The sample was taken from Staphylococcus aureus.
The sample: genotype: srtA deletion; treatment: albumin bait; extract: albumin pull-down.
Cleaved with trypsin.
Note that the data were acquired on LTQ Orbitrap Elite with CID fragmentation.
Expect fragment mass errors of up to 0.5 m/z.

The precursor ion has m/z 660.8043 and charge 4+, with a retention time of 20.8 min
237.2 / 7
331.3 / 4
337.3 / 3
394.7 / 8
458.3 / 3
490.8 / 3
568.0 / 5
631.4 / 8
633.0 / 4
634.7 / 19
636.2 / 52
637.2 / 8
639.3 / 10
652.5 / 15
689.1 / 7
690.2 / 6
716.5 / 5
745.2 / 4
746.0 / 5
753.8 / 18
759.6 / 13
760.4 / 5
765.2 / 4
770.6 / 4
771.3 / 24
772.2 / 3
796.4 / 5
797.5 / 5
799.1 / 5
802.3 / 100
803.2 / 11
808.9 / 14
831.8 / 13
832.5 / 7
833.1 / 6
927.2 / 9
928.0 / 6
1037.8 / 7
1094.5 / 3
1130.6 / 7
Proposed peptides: no peptide assigned
Observed mass: 2639.188 Da